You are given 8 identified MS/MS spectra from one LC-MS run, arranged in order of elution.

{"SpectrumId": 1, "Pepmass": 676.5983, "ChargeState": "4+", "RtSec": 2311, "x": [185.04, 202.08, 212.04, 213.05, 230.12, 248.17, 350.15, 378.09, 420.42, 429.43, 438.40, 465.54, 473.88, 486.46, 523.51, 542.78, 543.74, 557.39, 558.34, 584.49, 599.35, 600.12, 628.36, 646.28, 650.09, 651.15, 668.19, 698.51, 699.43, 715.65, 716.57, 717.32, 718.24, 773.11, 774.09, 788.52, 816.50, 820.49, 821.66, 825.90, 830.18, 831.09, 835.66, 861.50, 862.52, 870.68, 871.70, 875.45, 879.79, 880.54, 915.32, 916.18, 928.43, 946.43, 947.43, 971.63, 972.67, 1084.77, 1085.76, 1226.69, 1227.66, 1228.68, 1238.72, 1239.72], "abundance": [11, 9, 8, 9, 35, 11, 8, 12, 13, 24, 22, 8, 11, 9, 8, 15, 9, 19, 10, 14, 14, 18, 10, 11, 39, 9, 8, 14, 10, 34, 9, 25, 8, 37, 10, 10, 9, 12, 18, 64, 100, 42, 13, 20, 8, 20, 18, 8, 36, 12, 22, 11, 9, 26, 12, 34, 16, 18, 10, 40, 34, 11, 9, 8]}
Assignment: DNPKAM[Oxidation]DSAVNDMTLITGQKPIVTK
Match confidence: 0.99
Could also be: -
Calculated monoisotopic mass: 2702.3619 Da | Backbone bonds with an ion: 12 of 24 | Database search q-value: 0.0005 | Protein match: Large ribosomal subunit protein uL5 (rplE, B8I7Z1) | Order not shown by the fragments: D1-N2, P3-S8, T14-L15, G18-K20, P21-V23, T24-K25
Matched peaks: [(248.17, "y(2)"), (557.39, "y(5)"), (870.68, "y(8)"), (971.63, "y(9)"), (486.46, "y(9) 2+"), (1084.77, "y(10)"), (650.09, "y(12) 2+"), (715.65, "y(13) 2+"), (773.11, "y(14) 2+"), (830.18, "y(15) 2+"), (879.79, "y(16) 2+"), (915.32, "y(17) 2+"), (825.90, "y(23) 3+"), (230.12, "b(2)"), (875.45, "b(8)"), (438.40, "b(8) 2+"), (946.43, "b(9)"), (473.88, "b(9) 2+"), (523.51, "b(10) 2+"), (212.04, "b(2)-H2O"), (213.05, "b(2)-NH3"), (928.43, "b(9)-H2O"), (202.08, "a(2)"), (947.43, "b(9) iso1"), (972.67, "y(9) iso1"), (1085.76, "y(10) iso1")]

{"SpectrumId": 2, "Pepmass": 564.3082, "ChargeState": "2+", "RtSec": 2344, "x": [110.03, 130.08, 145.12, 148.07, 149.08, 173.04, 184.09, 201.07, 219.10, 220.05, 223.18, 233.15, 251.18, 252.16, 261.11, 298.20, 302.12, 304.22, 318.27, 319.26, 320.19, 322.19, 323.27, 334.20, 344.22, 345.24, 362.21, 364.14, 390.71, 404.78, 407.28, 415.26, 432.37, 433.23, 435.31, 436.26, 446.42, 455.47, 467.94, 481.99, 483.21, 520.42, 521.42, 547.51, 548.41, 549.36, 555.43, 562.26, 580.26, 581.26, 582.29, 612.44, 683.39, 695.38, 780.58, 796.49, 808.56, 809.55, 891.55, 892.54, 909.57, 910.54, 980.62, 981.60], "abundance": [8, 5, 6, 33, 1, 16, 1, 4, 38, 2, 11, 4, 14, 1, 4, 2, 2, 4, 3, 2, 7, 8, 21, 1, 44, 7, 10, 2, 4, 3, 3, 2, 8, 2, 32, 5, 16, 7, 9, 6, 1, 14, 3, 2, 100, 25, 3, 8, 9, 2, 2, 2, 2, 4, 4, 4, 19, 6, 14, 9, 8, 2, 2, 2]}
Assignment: HIALLPYTAE
Match confidence: 0.99
Could also be: -
Calculated monoisotopic mass: 1126.6023 Da | Backbone bonds with an ion: 8 of 9 | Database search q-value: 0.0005 | Protein match: Small ribosomal subunit protein bS18 (rpsR, B8I3W8) | Order not shown by the fragments: H1-I2
Matched peaks: [(148.07, "y(1)"), (219.10, "y(2)"), (320.19, "y(3)"), (580.26, "y(5)"), (251.18, "b(2)"), (322.19, "b(3)"), (435.31, "b(4)"), (548.41, "b(5)"), (323.27, "b(6) 2+"), (808.56, "b(7)"), (909.57, "b(8)"), (980.62, "b(9)"), (130.08, "y(1)-H2O"), (201.07, "y(2)-H2O"), (302.12, "y(3)-H2O"), (562.26, "y(5)-H2O"), (233.15, "b(2)-H2O"), (304.22, "b(3)-H2O"), (891.55, "b(8)-H2O"), (446.42, "b(8)-H2O 2+"), (223.18, "a(2)"), (407.28, "a(4)"), (520.42, "a(5)"), (780.58, "a(7)"), (555.43, "precursor-H2O 2+"), (436.26, "b(4) iso1"), (549.36, "b(5) iso1"), (581.26, "y(5) iso1"), (809.55, "b(7) iso1"), (892.54, "b(8)-H2O iso1"), (910.54, "b(8) iso1")]

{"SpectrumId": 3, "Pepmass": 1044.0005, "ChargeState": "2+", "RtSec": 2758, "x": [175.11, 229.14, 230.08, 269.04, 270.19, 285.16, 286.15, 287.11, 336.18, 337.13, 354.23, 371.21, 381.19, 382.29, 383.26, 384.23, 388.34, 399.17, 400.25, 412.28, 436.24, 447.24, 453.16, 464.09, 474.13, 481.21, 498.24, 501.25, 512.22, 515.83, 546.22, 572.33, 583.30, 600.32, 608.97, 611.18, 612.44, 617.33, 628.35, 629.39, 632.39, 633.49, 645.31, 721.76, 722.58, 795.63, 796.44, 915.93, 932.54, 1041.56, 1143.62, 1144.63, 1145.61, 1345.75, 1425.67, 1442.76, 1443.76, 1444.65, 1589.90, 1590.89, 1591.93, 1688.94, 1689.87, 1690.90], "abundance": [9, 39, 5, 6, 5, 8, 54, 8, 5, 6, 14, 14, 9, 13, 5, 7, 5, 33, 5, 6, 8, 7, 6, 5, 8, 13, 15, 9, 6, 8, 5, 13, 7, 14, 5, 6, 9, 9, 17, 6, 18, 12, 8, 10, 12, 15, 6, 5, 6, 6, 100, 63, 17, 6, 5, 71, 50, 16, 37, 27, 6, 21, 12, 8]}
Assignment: NNGIVFPSDPGGGAGDSAWIR
Match confidence: 0.99
Could also be: -
Calculated monoisotopic mass: 2085.9868 Da | Backbone bonds with an ion: 12 of 20 | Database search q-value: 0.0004 | Protein match: Peptidase S74 domain-containing protein (Ccel_1515, B8I241) | Order not shown by the fragments: S8-D9, G13-D16, S17-A18, W19-I20
Matched peaks: [(175.11, "y(1)"), (474.13, "y(3)"), (632.39, "y(5)"), (932.54, "y(9)"), (1143.62, "y(12)"), (572.33, "y(12) 2+"), (1345.75, "y(14)"), (1442.76, "y(15)"), (721.76, "y(15) 2+"), (1589.90, "y(16)"), (795.63, "y(16) 2+"), (1688.94, "y(17)"), (229.14, "b(2)"), (286.15, "b(3)"), (399.17, "b(4)"), (498.24, "b(5)"), (645.31, "b(6)"), (1041.56, "b(10)"), (1425.67, "y(15)-NH3"), (269.04, "b(3)-NH3"), (381.19, "b(4)-H2O"), (382.29, "b(4)-NH3"), (481.21, "b(5)-NH3"), (628.35, "b(6)-NH3"), (371.21, "a(4)"), (617.33, "a(6)"), (400.25, "b(4) iso1"), (629.39, "b(6)-NH3 iso1"), (1144.63, "y(12) iso1"), (1443.76, "y(15) iso1"), (1590.89, "y(16) iso1"), (1689.87, "y(17) iso1")]

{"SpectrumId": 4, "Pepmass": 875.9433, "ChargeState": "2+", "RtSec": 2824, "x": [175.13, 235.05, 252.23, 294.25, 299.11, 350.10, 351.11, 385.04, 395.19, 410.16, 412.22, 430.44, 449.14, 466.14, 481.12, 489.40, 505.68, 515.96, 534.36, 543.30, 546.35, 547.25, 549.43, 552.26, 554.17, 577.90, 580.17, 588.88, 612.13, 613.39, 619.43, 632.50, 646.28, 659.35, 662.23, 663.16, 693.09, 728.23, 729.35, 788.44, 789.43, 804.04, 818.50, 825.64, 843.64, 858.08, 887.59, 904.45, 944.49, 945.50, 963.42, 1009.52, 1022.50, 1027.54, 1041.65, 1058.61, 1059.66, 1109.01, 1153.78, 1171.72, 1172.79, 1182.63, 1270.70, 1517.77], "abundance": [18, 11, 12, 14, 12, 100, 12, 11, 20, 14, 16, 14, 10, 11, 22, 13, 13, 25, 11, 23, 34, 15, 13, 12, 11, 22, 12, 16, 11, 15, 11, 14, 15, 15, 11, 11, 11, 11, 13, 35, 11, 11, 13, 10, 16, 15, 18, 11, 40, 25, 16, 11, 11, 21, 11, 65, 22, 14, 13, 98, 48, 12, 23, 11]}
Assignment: AYDMVLNGVELGGGSIR
Match confidence: 0.99
Could also be: -
Calculated monoisotopic mass: 1749.8720 Da | Backbone bonds with an ion: 12 of 16 | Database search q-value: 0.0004 | Protein match: Aspartate--tRNA ligase (aspS, B8I3F1) | Order not shown by the fragments: A1-Y2, G13-I16
Matched peaks: [(175.13, "y(1)"), (489.40, "y(5)"), (546.35, "y(6)"), (659.35, "y(7)"), (788.44, "y(8)"), (887.59, "y(9)"), (944.49, "y(10)"), (1058.61, "y(11)"), (1171.72, "y(12)"), (1270.70, "y(13)"), (235.05, "b(2)"), (350.10, "b(3)"), (481.12, "b(4)"), (580.17, "b(5)"), (963.42, "b(9)"), (552.26, "a(5)"), (351.11, "b(3) iso1"), (547.25, "y(6) iso1"), (1059.66, "y(11) iso1"), (1172.79, "y(12) iso1")]

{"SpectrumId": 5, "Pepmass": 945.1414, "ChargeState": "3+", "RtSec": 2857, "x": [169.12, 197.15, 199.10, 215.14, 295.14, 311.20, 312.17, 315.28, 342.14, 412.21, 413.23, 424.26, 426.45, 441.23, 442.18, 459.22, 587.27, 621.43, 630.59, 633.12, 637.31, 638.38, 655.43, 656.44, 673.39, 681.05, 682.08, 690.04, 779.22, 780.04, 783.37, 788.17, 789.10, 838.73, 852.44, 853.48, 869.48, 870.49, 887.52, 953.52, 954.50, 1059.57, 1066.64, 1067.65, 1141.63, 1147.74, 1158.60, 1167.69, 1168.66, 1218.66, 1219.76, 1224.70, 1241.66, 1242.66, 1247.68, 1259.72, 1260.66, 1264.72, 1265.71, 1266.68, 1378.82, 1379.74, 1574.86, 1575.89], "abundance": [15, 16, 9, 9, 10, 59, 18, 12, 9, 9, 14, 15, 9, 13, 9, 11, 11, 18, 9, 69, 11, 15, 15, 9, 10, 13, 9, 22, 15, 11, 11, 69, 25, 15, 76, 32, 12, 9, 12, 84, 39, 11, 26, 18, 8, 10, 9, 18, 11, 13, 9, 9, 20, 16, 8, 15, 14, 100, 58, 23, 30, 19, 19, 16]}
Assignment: TNGSVTIDVGDVTPVNPTITPSTASFDK
Match confidence: 0.90
Could also be: -
Calculated monoisotopic mass: 2832.4029 Da | Backbone bonds with an ion: 12 of 27 | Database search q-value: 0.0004 | Protein match: Cellulosome anchoring protein cohesin region (Ccel_0728, B8I7V0) | Order not shown by the fragments: T1-V5, T6-I7, D8-V9, G10-D11, P14-V15, P21-K28
Matched peaks: [(852.44, "y(8)"), (953.52, "y(9)"), (1066.64, "y(10)"), (1167.69, "y(11)"), (1264.72, "y(12)"), (633.12, "y(12) 2+"), (1378.82, "y(13)"), (690.04, "y(13) 2+"), (1574.86, "y(15)"), (788.17, "y(15) 2+"), (838.73, "y(16) 2+"), (459.22, "b(5)"), (673.39, "b(7)"), (887.52, "b(9)"), (1059.57, "b(11)"), (1158.60, "b(12)"), (1259.72, "b(13)"), (1247.68, "y(12)-NH3"), (199.10, "b(2)-NH3"), (342.14, "b(4)-H2O"), (441.23, "b(5)-H2O"), (655.43, "b(7)-H2O"), (869.48, "b(9)-H2O"), (1141.63, "b(12)-NH3"), (1241.66, "b(13)-H2O"), (853.48, "y(8) iso1"), (954.50, "y(9) iso1"), (1067.65, "y(10) iso1"), (1168.66, "y(11) iso1"), (1260.66, "b(13) iso1"), (1265.71, "y(12) iso1"), (1379.74, "y(13) iso1"), (1575.89, "y(15) iso1")]

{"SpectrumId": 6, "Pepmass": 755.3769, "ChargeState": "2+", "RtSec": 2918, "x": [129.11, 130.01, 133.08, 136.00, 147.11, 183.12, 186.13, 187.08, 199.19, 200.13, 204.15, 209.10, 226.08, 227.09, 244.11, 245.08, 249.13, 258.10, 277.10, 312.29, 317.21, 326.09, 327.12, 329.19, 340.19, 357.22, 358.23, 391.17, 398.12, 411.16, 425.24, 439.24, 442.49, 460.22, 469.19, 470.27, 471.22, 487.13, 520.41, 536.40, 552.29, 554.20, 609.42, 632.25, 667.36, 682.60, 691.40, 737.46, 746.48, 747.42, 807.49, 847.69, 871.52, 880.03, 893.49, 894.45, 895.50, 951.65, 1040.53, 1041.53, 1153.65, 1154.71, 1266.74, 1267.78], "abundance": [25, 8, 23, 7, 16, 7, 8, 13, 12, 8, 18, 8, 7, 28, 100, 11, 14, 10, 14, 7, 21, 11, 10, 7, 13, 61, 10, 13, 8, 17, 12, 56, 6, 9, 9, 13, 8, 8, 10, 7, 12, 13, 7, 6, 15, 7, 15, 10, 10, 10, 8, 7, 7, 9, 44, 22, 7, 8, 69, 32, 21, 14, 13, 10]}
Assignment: DQLIFPEIEYDK
Match confidence: 0.99
Could also be: -
Calculated monoisotopic mass: 1508.7399 Da | Backbone bonds with an ion: 8 of 11 | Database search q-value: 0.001 | Protein match: Large ribosomal subunit protein uL5 (rplE, B8I7Z1) | Order not shown by the fragments: D1-Q2, P6-E7, Y10-D11
Matched peaks: [(147.11, "y(1)"), (425.24, "y(3)"), (554.20, "y(4)"), (667.36, "y(5)"), (893.49, "y(7)"), (1040.53, "y(8)"), (1153.65, "y(9)"), (1266.74, "y(10)"), (244.11, "b(2)"), (357.22, "b(3)"), (470.27, "b(4)"), (129.11, "y(1)-H2O"), (536.40, "y(4)-H2O"), (226.08, "b(2)-H2O"), (227.09, "b(2)-NH3"), (340.19, "b(3)-NH3"), (329.19, "a(3)"), (746.48, "precursor-H2O 2+"), (136.00, "imm(Y)"), (358.23, "b(3) iso1"), (894.45, "y(7) iso1"), (1041.53, "y(8) iso1"), (1154.71, "y(9) iso1"), (1267.78, "y(10) iso1")]

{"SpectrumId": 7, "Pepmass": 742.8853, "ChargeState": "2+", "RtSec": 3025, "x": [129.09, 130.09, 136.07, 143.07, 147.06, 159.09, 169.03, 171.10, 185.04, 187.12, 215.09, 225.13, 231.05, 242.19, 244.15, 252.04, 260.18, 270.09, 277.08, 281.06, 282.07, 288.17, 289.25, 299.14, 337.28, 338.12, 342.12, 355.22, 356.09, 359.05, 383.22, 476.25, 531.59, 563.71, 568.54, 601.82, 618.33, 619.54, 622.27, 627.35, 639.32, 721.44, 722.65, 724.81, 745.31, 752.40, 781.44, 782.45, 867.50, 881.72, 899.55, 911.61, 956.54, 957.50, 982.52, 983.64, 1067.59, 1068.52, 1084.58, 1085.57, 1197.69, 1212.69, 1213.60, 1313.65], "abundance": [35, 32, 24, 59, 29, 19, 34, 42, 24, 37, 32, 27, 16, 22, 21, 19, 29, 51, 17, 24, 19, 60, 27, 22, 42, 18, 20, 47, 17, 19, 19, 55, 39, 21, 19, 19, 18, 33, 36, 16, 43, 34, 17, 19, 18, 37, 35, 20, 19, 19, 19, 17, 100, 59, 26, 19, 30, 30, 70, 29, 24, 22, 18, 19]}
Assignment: EGTIQGFLYSELK
Match confidence: 0.99
Could also be: -
Calculated monoisotopic mass: 1483.7559 Da | Backbone bonds with an ion: 9 of 12 | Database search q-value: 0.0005 | Protein match: Radical SAM domain protein (Ccel_0983, B8I985) | Order not shown by the fragments: E1-G2, S10-L12
Matched peaks: [(147.06, "y(1)"), (476.25, "y(4)"), (639.32, "y(5)"), (752.40, "y(6)"), (899.55, "y(7)"), (956.54, "y(8)"), (1084.58, "y(9)"), (1197.69, "y(10)"), (187.12, "b(2)"), (288.17, "b(3)"), (129.09, "y(1)-H2O"), (242.19, "y(2)-H2O"), (1067.59, "y(9)-NH3"), (169.03, "b(2)-H2O"), (270.09, "b(3)-H2O"), (383.22, "b(4)-H2O"), (159.09, "a(2)"), (260.18, "y(2) or a(3)"), (136.07, "imm(Y)"), (957.50, "y(8) iso1"), (1085.57, "y(9) iso1")]

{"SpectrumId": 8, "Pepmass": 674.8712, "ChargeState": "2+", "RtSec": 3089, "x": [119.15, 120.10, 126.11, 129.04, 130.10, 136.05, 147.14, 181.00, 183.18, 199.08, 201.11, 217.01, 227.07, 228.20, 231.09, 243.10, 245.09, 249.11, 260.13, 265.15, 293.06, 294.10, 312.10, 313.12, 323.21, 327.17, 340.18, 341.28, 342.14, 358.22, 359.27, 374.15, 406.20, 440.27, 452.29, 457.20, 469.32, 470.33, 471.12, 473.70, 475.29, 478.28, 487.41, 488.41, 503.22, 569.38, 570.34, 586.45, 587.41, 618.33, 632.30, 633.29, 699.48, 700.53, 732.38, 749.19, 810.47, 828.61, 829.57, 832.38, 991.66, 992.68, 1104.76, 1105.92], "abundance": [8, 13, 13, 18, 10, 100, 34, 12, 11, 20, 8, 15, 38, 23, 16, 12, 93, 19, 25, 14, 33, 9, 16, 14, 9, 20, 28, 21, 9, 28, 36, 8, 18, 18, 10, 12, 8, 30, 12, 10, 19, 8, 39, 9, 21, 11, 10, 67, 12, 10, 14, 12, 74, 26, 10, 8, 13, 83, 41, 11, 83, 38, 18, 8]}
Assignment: EDLYELVQVLK
Match confidence: 0.99
Could also be: -
Calculated monoisotopic mass: 1347.7286 Da | Backbone bonds with an ion: 9 of 10 | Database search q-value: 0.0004 | Protein match: Aminotransferase (Ccel_2208, B8I4P6) | Order not shown by the fragments: E1-D2
Matched peaks: [(147.14, "y(1)"), (260.13, "y(2)"), (359.27, "y(3)"), (487.41, "y(4)"), (586.45, "y(5)"), (699.48, "y(6)"), (828.61, "y(7)"), (991.66, "y(8)"), (1104.76, "y(9)"), (245.09, "b(2)"), (358.22, "b(3)"), (469.32, "y(4)-H2O"), (470.33, "y(4)-NH3"), (569.38, "y(5)-NH3"), (227.07, "b(2)-H2O"), (340.18, "b(3)-H2O"), (503.22, "b(4)-H2O"), (632.30, "b(5)-H2O"), (136.05, "imm(Y)"), (488.41, "y(4) iso1"), (587.41, "y(5) iso1"), (700.53, "y(6) iso1"), (829.57, "y(7) iso1"), (992.68, "y(8) iso1"), (1105.92, "y(9) iso1")]

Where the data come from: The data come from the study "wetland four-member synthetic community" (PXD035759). A four-species synthetic wetland community (cellulolytic fermenter, sulfate reducer, hydrogenotrophic and acetoclastic methanogens) was grown on cellulose for 7 days, with or without daily sulfate addition, to study cross-feeding and the response to sulfate intrusion. Proteolysis was carried out with trypsin. Acquisition: HCD on LTQ Orbitrap Elite. Low-resolution MS/MS; allow 0.5 m/z on fragment masses.